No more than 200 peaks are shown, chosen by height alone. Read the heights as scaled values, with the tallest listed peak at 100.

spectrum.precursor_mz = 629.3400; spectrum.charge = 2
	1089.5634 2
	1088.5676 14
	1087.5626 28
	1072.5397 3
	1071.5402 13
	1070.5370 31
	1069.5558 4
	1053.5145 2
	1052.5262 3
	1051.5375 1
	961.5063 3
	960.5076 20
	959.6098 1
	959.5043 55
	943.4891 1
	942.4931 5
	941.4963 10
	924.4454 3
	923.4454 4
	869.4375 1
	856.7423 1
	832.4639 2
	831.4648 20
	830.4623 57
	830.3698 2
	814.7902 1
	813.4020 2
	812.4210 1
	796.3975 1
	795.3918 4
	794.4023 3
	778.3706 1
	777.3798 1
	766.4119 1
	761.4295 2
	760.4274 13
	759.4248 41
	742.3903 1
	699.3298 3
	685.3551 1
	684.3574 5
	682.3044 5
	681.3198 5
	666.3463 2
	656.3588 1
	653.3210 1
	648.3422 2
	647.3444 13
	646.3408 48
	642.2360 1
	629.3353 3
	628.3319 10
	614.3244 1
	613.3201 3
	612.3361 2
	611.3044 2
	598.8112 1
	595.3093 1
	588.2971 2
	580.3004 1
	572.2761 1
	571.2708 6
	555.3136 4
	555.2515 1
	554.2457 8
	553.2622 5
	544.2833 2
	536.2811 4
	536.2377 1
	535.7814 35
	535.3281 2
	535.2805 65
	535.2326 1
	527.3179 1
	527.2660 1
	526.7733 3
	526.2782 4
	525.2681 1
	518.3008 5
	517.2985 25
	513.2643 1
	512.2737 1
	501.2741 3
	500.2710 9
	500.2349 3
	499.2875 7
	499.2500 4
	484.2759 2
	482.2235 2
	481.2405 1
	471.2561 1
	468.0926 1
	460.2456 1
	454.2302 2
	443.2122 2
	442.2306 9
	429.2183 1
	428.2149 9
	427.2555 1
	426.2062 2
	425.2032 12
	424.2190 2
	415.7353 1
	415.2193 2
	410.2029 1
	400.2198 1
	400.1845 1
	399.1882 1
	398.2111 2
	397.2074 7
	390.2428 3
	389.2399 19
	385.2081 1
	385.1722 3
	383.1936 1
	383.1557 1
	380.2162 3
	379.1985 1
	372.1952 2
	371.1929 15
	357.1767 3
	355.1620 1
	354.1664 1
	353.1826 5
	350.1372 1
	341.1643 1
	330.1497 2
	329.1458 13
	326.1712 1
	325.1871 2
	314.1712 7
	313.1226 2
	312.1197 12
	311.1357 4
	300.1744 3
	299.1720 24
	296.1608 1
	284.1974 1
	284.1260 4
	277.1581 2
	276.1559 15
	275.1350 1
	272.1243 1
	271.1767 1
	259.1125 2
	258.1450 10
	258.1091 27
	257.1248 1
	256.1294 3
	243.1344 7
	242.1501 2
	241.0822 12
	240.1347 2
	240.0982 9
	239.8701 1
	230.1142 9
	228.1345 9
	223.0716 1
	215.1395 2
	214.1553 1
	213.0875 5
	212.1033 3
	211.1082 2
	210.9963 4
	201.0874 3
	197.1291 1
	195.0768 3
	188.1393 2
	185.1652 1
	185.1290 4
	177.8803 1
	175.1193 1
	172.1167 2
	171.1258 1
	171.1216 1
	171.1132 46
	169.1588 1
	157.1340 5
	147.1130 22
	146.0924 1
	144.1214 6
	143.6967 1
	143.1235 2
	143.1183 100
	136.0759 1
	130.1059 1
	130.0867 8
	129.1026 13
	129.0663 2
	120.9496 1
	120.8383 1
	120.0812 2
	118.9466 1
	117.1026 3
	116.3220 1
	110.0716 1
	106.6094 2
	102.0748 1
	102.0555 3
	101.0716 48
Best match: AVQEALEQLEK (confidence 99%)
Elemental formula: C54H92N14O20 | Calculated mass: 1256.6612 Da | Explained intensity: 80% | Protein match: Uncharacterized protein LOC116300735 (LOC116300735, A0A6P8IFK0) | Protein positions: 14-24 | Observed mass: 1256.665 Da | Residues whose order the peaks leave open: A1-V2
Peak assignments:
* 143.1183 = a2+
* 535.2805 = y9-H2O++
* 830.4623 = y7+
* 959.5043 = y8+
* 646.3408 = y5+
* 101.0716 = Imm-Q
* 171.1132 = b2+
* 759.4248 = y6+
* 535.7814 = y9-H2O++ 13C
* 1070.5370 = y9-NH3+
* 1087.5626 = y9+
* 258.1091 = internal QE
* 517.2985 = y4+
* 299.1720 = b3+
* 147.1130 = y1+
* 831.4648 = y7+ 13C
* 960.5076 = y8+ 13C
* 389.2399 = y3+
* 371.1929 = internal LEQ
* 276.1559 = y2+
* 1088.5676 = y9+ 13C
* 760.4274 = y6+ 13C
* 647.3444 = y5+ 13C
* 1071.5402 = y9-NH3+ 13C
* 129.1026 = y1-H2O+
* 329.1458 = internal QEA
* 941.4963 = y8-H2O+
* 258.1450 = y2-H2O+
* 228.1345 = internal VQ
* 230.1142 = internal QE-CO
* 500.2710 = y4-NH3+
* 240.0982 = internal QE-H2O
* 442.2306 = internal QEAL
* 428.2149 = b4+
* 130.0867 = y1-NH3+
* 499.2875 = y4-H2O+
* 243.1344 = internal LE
* 314.1712 = internal EAL
* 144.1214 = a2+ 13C
* 157.1340 = internal AL-CO
* 353.1826 = internal LEQ-H2O
* 518.3008 = y4+ 13C
* 942.4931 = y8-H2O+ 13C
* 1069.5558 = y9-H2O+
* 311.1357 = internal QEA-H2O
* 536.2811 = y9-H2O++ 13C2
* 499.2500 = b5+
* 185.1290 = internal AL
* 102.0555 = Imm-E
* 629.3353 = parent++
* 961.5063 = y8+ 13C2
* 357.1767 = internal VQE
* 390.2428 = y3+ 13C
* 1072.5397 = y9-NH3+ 13C2
* 500.2349 = internal EQLE
* 501.2741 = y4-NH3+ 13C
* 380.2162 = y6++
* 300.1744 = b3+ 13C
* 201.0874 = internal EA
* 612.3361 = b6+
* 242.1501 = internal QL
* 484.2759 = internal LEQL
* 215.1395 = internal LE-CO
* 172.1167 = b2+ 13C
* 259.1125 = internal QE 13C
* 482.2235 = b5-NH3+
* 761.4295 = y6+ 13C2
* 544.2833 = y9++
* 1089.5634 = y9+ 13C2
* 330.1497 = internal QEA 13C
* 832.4639 = y7+ 13C2
* 443.2122 = internal EALE
* 648.3422 = y5+ 13C2
* 372.1952 = internal LEQ 13C
* 277.1581 = y2+ 13C
* 296.1608 = internal EAL-H2O
* 471.2561 = y8-H2O++
* 481.2405 = b5-H2O+
* 595.3093 = b6-NH3+
* 214.1553 = internal QL-CO
* 410.2029 = b4-H2O+
* 130.1059 = y1-H2O+ 13C
* 400.2198 = a4+
* 869.4375 = b8+
* 943.4891 = y8-H2O+ 13C2
* 271.1767 = a3+
* 415.7353 = y7++
* 102.0748 = Imm-Q 13C
* 429.2183 = b4+ 13C

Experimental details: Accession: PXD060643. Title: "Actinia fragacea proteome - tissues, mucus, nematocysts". Material from Actinia fragacea was analysed. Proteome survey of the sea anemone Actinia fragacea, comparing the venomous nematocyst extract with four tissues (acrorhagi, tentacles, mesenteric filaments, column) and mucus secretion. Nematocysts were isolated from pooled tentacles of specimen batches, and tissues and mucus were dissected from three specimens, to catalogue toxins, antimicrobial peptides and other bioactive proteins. Protein digestion was performed with trypsin. MS/MS on Q Exactive HF, fragmentation by HCD.